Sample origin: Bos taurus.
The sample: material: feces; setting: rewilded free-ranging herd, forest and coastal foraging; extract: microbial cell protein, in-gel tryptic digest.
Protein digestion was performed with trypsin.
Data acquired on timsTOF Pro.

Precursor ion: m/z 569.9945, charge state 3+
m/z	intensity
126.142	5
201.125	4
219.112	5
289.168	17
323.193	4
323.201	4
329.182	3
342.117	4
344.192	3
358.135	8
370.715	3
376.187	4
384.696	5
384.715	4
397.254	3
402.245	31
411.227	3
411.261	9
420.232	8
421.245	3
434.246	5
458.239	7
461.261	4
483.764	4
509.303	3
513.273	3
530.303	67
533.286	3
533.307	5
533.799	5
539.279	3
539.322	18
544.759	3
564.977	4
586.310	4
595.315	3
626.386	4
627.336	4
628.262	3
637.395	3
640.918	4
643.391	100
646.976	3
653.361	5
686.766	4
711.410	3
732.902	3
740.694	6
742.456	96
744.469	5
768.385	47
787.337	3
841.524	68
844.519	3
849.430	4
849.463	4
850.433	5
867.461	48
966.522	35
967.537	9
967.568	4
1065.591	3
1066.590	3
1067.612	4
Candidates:
* PLSLQNDVVVLQLNR - high, 99%
Calculated monoisotopic mass: 1706.9679 Da | Error: -3.7 ppm | Share of listed intensity explained: 76% | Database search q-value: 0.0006 | Source protein: Elastase, neutrophil expressed (ELANE, G3MWP1) | Order not fixed by the main ion series: P1-L4, N14-R15
Fragment annotation:
* 201.125 = internal LS
* 289.168 = y2
* 329.182 = internal SLQ
* 358.135 = internal QND
* 402.245 = y3
* 411.261 = b4
* 513.273 = y4-NH3
* 530.303 = y4
* 539.322 = b5
* 643.391 = y5
* 653.361 = b6
* 742.456 = y6
* 768.385 = b7
* 841.524 = y7
* 850.433 = b8-NH3
* 867.461 = b8
* 966.522 = b9
* 1065.591 = b10
* 1066.590 = b10 M+1